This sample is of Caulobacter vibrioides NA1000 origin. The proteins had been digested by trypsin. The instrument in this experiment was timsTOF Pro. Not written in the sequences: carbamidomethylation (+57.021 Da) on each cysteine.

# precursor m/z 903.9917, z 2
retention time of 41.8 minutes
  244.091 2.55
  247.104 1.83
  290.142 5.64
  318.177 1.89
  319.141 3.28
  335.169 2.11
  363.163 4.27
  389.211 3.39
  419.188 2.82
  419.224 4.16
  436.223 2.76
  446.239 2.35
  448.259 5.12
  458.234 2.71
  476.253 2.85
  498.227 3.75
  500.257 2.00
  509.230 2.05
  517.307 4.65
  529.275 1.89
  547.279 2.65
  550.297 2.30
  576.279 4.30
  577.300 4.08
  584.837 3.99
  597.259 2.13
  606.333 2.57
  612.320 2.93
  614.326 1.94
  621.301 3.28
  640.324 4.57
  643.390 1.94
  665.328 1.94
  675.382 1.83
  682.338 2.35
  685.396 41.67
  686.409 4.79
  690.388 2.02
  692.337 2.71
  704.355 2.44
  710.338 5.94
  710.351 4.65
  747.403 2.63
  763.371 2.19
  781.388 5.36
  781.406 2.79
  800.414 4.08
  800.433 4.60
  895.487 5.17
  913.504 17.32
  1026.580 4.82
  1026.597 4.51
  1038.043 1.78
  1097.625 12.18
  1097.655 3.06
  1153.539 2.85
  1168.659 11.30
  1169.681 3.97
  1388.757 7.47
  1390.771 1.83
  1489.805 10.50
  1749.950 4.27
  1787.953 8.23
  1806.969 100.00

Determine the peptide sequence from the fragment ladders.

The 2+ precursor at m/z 903.9917 corresponds to a neutral mass of 1805.969 Da.

Series: y; read from: C-terminus; start: water plus a proton (19.018):
y2 290.142: +271.124 = a gap (could be D + R, in either order)
y3 389.211: +99.069 = V
y4 517.307: +128.096 = K
y6 685.396: +168.089 = a gap (could be A + P, in either order)
y7 800.433: +115.037 = D
y8 913.504: +113.071 = L/I
y9 1026.597: +113.093 = L/I
y10 1097.625: +71.028 = A
y11 1168.659: +71.034 = A
y13 1388.757: +220.098 = a gap (could be G + Y, in either order)
y14 1489.805: +101.048 = T
y16 1749.950: +260.145 = a gap (could be F + L/I, in either order)
What remains between the final y ion and the whole peptide (MH+)? 57.03 = G

b series read N-terminus first; origin at a proton (1.007):
b(n) 318.177: +317.170 = a gap that this step does not resolve
b(n) 419.224: +101.047 = T
b(n) 476.253: +57.029 = G
b(n) 710.351: +234.098 = a gap (could be A + Y, or F + S, or H + P, in either order)
b(n) 781.388: +71.037 = A

Joining the ladders at b 476.253 and y 1168.659: 163.07 = Y

From these steps alone: G<gap 260.145>TGYAALLD<gap 168.089>KV<gap 271.124>. I and L are not distinguished.

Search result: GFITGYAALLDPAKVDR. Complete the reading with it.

Gap 260.145 -> FI (260.152)
Gap 168.089 -> PA (168.090)
Gap 271.124 -> DR (271.128)
Total: 1805.968 Da calculated, 1805.969 Da from the precursor.

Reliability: 99%
Annotated peaks:
- 1806.97: precursor
- 685.40: y6
- 913.50: y8
- 1097.63: y10
- 1168.66: y11
- 1489.81: y14
- 1388.76: y13
- 290.14: y2
- 781.39: b8
- 895.49: precursor-NH3 2+
- 448.26: y8-H2O 2+
- 517.31: y4
- 710.35: b7
- 800.43: y7
- 1026.60: y9
- 363.16: internal GYAA
- 1749.95: y16
- 419.22: b4
- 584.84: y11 2+
- 389.21: y3
- 621.30: b6-H2O
- 476.25: b5
- 458.23: b5-H2O
- 692.34: b7-H2O
- 763.37: b8-H2O
- 318.18: b3